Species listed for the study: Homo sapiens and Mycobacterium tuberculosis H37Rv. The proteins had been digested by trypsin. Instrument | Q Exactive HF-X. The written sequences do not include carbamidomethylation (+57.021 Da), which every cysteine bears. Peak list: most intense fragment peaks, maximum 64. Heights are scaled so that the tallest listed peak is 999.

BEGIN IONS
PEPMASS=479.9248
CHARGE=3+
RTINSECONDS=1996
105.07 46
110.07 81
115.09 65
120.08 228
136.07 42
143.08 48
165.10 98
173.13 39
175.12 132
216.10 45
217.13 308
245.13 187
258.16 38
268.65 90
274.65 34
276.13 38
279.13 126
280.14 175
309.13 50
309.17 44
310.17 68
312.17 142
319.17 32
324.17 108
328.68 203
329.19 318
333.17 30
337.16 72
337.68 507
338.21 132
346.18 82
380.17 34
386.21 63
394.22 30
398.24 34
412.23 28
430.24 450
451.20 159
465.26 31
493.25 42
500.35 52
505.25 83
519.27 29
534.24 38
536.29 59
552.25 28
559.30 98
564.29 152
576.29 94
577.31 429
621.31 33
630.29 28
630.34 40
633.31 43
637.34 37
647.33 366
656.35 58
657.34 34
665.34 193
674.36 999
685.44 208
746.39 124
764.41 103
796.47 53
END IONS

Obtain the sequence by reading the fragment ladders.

The neutral mass calculated from the precursor m/z 479.9248 and charge 3+ is 1436.753 Da.

Stepping through the y ions from the C-terminus, beginning from water plus a proton (19.018):
y1 175.12: +156.10 = R
y3 329.19: +154.07 = possibly G + P (order not shown)
y4 430.24: +101.05 = T
y5 577.31: +147.07 = F
y6 674.36: +97.05 = P
Gap between the last y ion and the whole peptide (MH+): 763.40 = a gap (residues unknown)

b ions in order from the N-terminus, measured from a proton (1.007):
b2 143.08: +142.07 = a gap consistent with A + A
b4 337.16: +194.08 = possibly G + H (order not shown)
b5 451.20: +114.04 = N
b6 564.29: +113.09 = L/I
b7 665.34: +101.05 = T
b8 764.41: +99.07 = V

Combined: (142.07 Da)(194.08 Da)NLTVPFT(154.07 Da)R. These steps give only the mass of each gap. Each L may be isoleucine.

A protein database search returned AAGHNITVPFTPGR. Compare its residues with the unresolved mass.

AA accounts for the 142.07 gap (calc. 142.074).
GH accounts for the 194.08 gap (calc. 194.080).
PG accounts for the 154.07 gap (calc. 154.074).
Its calculated mass is 1436.752 Da, and the precursor gives 1436.753.

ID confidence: 99%
Identified fragments: imm. H 110.07 | a2 115.09 | imm. F 120.08 | b2 143.08 | y3 2+ 165.10 | y1 175.12 | internal PF-CO 217.13 | internal PF 245.13 | internal GHN 309.13 | a4 309.17 | y3-NH3 312.17 | b7-H2O 2+ 324.17 | y6-H2O 2+ 328.68 | y3 329.19 | b7 2+ 333.17 | b4 337.16 | y6 2+ 337.68 | internal PFT 346.18 | internal AGHN 380.17 | y4-H2O 412.23 | y4 430.24 | b5 451.20 | a6 536.29 | y5-H2O 559.30 | b6 564.29 | y5 577.31 | a7 637.34 | b7-H2O 647.33 | y6-H2O 656.35 | b7 665.34 | y6 674.36 | b8-H2O 746.39 | b8 764.41